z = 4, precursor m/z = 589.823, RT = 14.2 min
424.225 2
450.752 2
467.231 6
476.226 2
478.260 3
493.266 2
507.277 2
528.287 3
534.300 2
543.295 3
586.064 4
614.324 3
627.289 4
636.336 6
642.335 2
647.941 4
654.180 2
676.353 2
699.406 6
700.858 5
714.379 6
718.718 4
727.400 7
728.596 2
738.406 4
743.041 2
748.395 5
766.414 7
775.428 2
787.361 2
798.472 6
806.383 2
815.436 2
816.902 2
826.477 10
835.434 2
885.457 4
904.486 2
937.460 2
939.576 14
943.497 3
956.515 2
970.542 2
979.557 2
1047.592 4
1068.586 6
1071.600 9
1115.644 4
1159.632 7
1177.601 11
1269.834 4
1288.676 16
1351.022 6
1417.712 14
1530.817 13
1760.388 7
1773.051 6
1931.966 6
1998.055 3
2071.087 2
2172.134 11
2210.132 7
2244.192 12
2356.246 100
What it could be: {"LAKREEVLEEGAKEARSELAK": 0.90}
PTMs: none
Molecular formula: C100H174N30O35
Monoisotopic mass: 2355.2758 Da
Matched intensity: 57%
Bonds covered: 9 of 20
Neutral mass: 2355.263 Da
Peak identities:
1159.632,y11+
1288.676,y12+
1417.712,y13+
1530.817,y14+
815.436,y15++
2172.134,y19+
748.395,y20+++
727.400,b6+
826.477,b7+
1068.586,b9+
528.287,b14+++
2210.132,b20+
885.457,y8-H2O+
507.277,y9-H2O++
543.295,y10-NH3++
636.336,y12-NH3++
700.858,y13-NH3++
699.406,a6+
798.472,a7+
2356.246,parent+

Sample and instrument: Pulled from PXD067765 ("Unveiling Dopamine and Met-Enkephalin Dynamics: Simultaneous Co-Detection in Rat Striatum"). The biological source of the sample is Rattus norvegicus. Conditions of this sample: material: striatal slice releasate; extract: C18 microbead capture. Measurement was carried out with no protease digestion. The instrument in this experiment was timsTOF Pro 2.